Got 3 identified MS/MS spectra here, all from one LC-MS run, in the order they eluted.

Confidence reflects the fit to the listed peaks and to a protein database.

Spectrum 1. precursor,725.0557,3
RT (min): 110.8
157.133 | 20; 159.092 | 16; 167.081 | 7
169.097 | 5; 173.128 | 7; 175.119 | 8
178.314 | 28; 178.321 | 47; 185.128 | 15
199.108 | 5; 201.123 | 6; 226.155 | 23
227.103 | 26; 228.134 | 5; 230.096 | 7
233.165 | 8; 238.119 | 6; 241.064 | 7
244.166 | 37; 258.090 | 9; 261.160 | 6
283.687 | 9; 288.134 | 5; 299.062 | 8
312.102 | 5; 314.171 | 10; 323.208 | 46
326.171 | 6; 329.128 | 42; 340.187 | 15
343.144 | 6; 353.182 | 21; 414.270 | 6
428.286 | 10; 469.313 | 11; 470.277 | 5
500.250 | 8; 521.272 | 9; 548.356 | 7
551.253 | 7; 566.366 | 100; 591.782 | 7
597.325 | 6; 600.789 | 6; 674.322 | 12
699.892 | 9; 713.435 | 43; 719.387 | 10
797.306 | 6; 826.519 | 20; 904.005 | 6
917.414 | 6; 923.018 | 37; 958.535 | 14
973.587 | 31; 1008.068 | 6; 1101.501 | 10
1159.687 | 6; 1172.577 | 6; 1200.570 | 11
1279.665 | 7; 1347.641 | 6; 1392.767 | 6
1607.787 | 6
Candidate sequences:
1. C(+57.02)PAPELLGGPSVFLFPPKPK and a sodium ion in place of a proton (+21.982 Da), position not fixed by the fragments	fairly high, 90%
Fragment ions: 244.166 y2, 469.313 y4, 566.366 y5, 283.687 y5++, 713.435 y6, 826.519 y7, 973.587 y8, 1159.687 y10, 923.018 y17++, 958.535 y18++, 258.090 b2, 329.128 b3, 917.414 b9, 1101.501 b11, 1200.570 b12, 1347.641 b13, 1607.787 b15, 226.155 y2-H2O, 230.096 a2, 1172.577 a12, 169.097 internal-PA, 228.134 internal-LGG, 233.165 internal-FL-CO, 261.160 internal-FL, 323.208 internal-PPK, 470.277 internal-FPPK

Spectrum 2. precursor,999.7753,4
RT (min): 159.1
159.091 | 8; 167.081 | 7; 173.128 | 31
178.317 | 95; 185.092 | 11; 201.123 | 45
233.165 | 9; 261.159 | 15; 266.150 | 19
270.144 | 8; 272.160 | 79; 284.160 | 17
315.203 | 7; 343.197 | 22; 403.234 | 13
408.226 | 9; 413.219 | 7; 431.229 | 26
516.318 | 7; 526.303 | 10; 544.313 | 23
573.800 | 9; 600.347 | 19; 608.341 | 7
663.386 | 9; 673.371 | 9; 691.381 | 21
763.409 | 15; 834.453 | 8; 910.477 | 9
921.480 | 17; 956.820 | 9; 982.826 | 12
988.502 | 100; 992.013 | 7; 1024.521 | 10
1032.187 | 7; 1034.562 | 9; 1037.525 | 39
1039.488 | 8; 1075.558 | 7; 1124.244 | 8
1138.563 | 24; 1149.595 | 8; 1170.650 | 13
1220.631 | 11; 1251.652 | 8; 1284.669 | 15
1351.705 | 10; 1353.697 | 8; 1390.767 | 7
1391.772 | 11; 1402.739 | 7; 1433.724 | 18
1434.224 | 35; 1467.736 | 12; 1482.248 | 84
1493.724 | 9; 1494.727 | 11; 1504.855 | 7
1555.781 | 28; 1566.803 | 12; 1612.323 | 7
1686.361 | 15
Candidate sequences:
1. TVAAPSVFIFPPSDEQLKSGTASVVCLLNNFYPREAK	fairly high, 90%
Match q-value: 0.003 | Residues whose order the peaks leave open: T1-V2, P5-V7, P12-V24, C26-L27, P33-K37
Fragment ions: 600.347 y5, 763.409 y6, 910.477 y7, 1024.521 y8, 1138.563 y9, 1251.652 y10, 1467.736 y12, 1566.803 y13, 1433.724 y26++, 1482.248 y27++, 988.502 y27+++, 1555.781 y28++, 1037.525 y28+++, 1612.323 y29++, 1124.244 y30+++, 201.123 b2, 272.160 b3, 343.197 b4, 608.341 b7-H2O, 173.128 a2, 315.203 a4, 167.081 internal-PS-H2O, 185.092 internal-PS, 233.165 internal-FI-CO, 261.159 internal-FI, 266.150 internal-PSV-H2O, 284.160 internal-PSV, 408.226 internal-FIF, 431.229 internal-PSVF, 544.313 internal-PSVFI, 691.381 internal-PSVFIF, 1434.224 y26++ isotope

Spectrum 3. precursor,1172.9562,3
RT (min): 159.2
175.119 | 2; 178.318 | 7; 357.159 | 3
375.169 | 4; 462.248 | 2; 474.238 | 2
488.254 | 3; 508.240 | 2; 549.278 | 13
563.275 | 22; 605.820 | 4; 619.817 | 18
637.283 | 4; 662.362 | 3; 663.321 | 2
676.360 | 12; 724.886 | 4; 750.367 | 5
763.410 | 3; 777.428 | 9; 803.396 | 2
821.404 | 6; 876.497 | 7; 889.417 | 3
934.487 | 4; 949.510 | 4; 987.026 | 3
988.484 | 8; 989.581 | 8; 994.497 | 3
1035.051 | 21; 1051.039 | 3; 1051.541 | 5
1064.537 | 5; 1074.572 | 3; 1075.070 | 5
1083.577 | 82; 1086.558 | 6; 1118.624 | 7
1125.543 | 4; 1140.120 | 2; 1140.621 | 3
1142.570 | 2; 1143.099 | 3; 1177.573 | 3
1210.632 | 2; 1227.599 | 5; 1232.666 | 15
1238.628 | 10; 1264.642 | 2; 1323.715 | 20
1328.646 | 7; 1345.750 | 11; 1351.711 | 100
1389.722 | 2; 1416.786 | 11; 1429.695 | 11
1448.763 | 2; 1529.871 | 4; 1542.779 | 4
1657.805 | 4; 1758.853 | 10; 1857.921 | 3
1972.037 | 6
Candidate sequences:
1. SGNTFRPEVHLLPPPSEELALNELVTLTCLAR	high, 99%
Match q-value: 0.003 | Residues whose order the peaks leave open: S1-R6, P7-E8, P15-E18, T26-T28, C29-A31
Fragment ions: 175.119 y1, 462.248 y4, 777.428 y7, 876.497 y8, 989.581 y9, 1118.624 y10, 1232.666 y11, 1345.750 y12, 1416.786 y13, 1529.871 y14, 1972.037 y18, 1035.051 y19++, 1083.577 y20++, 1140.120 y21++, 663.321 b6, 889.417 b8, 988.484 b9, 1125.543 b10, 563.275 b10++, 1238.628 b11, 619.817 b11++, 1351.711 b12, 676.360 b12++, 1448.763 b13, 724.886 b13++, 994.497 b18++, 1051.039 b19++, 1086.558 b20++, 1143.099 b21++, 1264.642 b23++, 1074.572 y20-H2O++, 1075.070 y20-NH3++, 1210.632 a11, 1323.715 a12, 508.240 internal-PPPSE, 637.283 internal-PPPSEE, 1051.541 b19++ isotope, 1140.621 y21++ isotope

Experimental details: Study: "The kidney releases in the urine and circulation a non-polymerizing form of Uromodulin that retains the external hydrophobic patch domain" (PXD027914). Source organism: Homo sapiens. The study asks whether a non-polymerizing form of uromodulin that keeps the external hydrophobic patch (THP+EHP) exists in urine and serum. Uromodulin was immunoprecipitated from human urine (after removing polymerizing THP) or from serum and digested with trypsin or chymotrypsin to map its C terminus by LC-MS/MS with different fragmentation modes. Conditions of this sample: method: Orbitrap Fusion Lumos, trypsin digest, EThcD. Peptides were generated by digestion with trypsin. How were the ions fragmented? By HCD.